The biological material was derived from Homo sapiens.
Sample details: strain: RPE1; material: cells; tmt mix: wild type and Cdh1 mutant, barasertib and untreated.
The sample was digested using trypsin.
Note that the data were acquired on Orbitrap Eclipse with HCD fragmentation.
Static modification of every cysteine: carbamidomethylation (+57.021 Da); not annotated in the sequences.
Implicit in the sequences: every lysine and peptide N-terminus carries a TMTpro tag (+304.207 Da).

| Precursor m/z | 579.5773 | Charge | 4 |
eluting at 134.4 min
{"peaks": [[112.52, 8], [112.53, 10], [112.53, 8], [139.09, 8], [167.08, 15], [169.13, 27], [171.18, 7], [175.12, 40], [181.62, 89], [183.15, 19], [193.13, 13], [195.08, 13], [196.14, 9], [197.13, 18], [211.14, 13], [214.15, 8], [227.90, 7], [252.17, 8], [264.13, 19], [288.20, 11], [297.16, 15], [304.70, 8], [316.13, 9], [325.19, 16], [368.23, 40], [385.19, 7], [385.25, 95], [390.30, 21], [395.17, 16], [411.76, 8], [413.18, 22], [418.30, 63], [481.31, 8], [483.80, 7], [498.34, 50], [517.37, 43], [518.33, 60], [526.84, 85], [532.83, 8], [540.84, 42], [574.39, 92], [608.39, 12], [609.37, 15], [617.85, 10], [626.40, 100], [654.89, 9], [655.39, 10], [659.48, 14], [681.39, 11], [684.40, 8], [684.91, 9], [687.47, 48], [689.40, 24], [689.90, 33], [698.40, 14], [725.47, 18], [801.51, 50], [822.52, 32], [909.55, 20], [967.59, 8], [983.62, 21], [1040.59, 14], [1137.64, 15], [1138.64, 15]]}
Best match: LVGLNLS[+79.9663]PPMSPVQLPLR
Match confidence: very high
PTMs: phosphorylation on S7 | Elemental formula: C96[13C]7H177N24[15N]2O29PS | Precursor error: -0.3 ppm | Organism: Homo sapiens | Observed mass: 2314.280 Da
Peak identities: 169.13 = int PV-CO, 175.12 = y1, 183.15 = int LP-CO, 193.13 = y3++, 197.13 = int PV, 211.14 = int LP, 288.20 = y2, 316.13 = int PMS, 325.19 = int PVQ, 368.23 = y3-NH3, 385.25 = y3, 390.30 = a1, 411.76 = y7++, 413.18 = int PPMS, 418.30 = b1, 481.31 = y4-NH3, 498.34 = y4, 517.37 = b2, 574.39 = b3, 609.37 = y5-NH3, 617.85 = y11++, 626.40 = y5, 659.48 = a4, 687.47 = b4, 725.47 = y6, 801.51 = b5, 822.52 = y7, 909.55 = y8, 983.62 = b7-H3PO4, 1040.59 = y9, 1137.64 = y10, 1138.64 = y10 isotope